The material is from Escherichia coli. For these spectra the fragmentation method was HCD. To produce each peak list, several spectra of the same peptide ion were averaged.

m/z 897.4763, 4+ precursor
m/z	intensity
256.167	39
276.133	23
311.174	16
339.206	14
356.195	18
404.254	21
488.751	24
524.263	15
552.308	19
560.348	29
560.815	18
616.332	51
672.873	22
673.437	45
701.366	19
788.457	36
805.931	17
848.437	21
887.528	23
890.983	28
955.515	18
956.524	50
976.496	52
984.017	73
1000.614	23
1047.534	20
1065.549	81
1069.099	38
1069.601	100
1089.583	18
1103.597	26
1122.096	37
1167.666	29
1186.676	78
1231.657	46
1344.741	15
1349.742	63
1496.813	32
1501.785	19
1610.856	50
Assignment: IAAPFKQAEFQILYGEGINFYGELVDLGVKEK
Conf.: confident
Molecular formula: C169H256N38O48; Explained intensity: 67%; Backbone bonds with an ion: 18 of 31; From protein: Protein RecA (recA, P0A7G6); Residues the ladder does not order: I1-A3, P4-E9, G17-I18, G22-E23, D26-L27, G28-V29, K30-K32
Assignments:
m/z 1065.549: y19²⁺
m/z 1186.676: y11
m/z 984.017: y18²⁺
m/z 1349.742: y12
m/z 616.332: b11²⁺
m/z 1610.856: y14
m/z 956.524: b9
m/z 1231.657: b11
m/z 256.167: b3
m/z 1122.096: y20²⁺
m/z 788.457: y7
m/z 1496.813: y13
m/z 560.348: y5
m/z 890.983: y16²⁺
m/z 1103.597: b10
m/z 887.528: y8
m/z 276.133: internal-FQ
m/z 1000.614: y9
m/z 672.873: b12²⁺
m/z 404.254: y3
m/z 552.308: b10²⁺
m/z 701.366: internal-PFKQAE
m/z 955.515: y17²⁺
m/z 805.931: y14²⁺
m/z 1344.741: b12